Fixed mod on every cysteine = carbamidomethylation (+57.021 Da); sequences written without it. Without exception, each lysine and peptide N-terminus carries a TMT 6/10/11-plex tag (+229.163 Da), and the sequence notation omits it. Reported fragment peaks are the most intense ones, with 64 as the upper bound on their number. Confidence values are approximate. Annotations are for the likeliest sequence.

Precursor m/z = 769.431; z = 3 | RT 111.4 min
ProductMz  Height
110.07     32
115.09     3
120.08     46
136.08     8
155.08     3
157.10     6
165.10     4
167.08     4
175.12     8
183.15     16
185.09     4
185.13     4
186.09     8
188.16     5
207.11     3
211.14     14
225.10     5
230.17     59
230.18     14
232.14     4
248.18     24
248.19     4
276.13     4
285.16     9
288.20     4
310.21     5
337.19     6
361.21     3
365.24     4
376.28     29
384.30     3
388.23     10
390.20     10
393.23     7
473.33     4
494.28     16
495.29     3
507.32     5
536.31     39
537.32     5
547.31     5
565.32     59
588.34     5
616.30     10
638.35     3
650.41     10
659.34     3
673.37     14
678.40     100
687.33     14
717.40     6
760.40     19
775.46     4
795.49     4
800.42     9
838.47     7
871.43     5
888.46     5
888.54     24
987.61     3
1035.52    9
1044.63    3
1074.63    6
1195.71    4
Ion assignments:
  376.28 y1 +K
  536.31 y2 +C
  673.37 y3 +H
  337.19 y3^2
  760.40 y4 +S
  888.46 y5 +Q
  1035.52 y6 +F
  393.23 b1 +Y
  494.28 b2 +T
  565.32 b3 +A
  678.40 b4 +I
  775.46 b5 +P
  888.54 b6 +I
  987.61 b7 +V
  1044.63 b8 +G
  871.43 y5-NH3
  547.31 b3-H2O
  365.24 a1
  537.32 a3
  650.41 a4
  157.10 int. VG
  183.15 int. IP-CO
  185.13 int. AI
  186.09 int. GQ
  211.14 int. IP
  225.10 int. SH
  276.13 int. FQ
  285.16 int. VGQ
  310.21 int. PIV
  495.29 int. PIVGQ
  110.07 imm. H
  120.08 imm. F
  136.08 imm. Y
  230.17 intact tag
Proposed sequence: YTAIPIVGQVFQSHCK
Certainty: confident
Not ruled out: n/a
Mods: only the fixed ones | Calculated monoisotopic mass: 2305.2659 Da | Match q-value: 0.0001 | Species: Homo sapiens | Precursor neutral mass: 2305.271 Da

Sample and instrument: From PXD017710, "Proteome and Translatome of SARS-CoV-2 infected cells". The sample comes from Homo sapiens. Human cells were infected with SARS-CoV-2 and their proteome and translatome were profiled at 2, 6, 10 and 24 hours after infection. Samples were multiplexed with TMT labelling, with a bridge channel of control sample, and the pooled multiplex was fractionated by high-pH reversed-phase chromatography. Sample conditions: run type: fraction series; material: cells; fraction: 8. Protein cleavage by trypsin. Acquired on Q Exactive HF with HCD.